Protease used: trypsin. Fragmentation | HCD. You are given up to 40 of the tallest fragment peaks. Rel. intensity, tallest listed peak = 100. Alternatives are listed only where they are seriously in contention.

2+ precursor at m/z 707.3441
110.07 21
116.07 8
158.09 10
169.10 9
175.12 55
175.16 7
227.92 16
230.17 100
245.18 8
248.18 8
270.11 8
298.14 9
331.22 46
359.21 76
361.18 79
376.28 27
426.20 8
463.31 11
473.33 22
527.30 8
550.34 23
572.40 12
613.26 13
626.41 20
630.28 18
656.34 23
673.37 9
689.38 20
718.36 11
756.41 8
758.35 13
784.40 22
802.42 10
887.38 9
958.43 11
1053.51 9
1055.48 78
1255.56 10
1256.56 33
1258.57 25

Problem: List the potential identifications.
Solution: [+229.1629]-EPAEQPGDGER
Chance of being right: 99%
Other candidates: -

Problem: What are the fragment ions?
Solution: [(158.09, "y1-NH3+"), (169.10, "int PA"), (175.12, "y1+"), (230.17, "intact tag"), (270.11, "int PGD"), (298.14, "int PAE"), (331.22, "a1+"), (359.21, "b1+"), (361.18, "y3+"), (426.20, "int PAEQ"), (527.30, "b3+"), (613.26, "y6-NH3+"), (630.28, "y6+"), (656.34, "b4+"), (756.41, "a5+"), (758.35, "y7+"), (784.40, "b5+"), (887.38, "y8+"), (958.43, "y9+"), (1053.51, "b8+"), (1055.48, "y10+")]

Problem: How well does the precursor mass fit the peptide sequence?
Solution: With a calculated m/z of 707.3440, the error comes to +0.1 ppm.

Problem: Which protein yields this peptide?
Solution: Scaffold attachment factor B1 (SAFB, Q15424), residues 296 to 306; the same sequence is also encoded elsewhere (other genes: 1).

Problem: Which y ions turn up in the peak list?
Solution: y1, y3, y6, y7, y8, y9 and y10.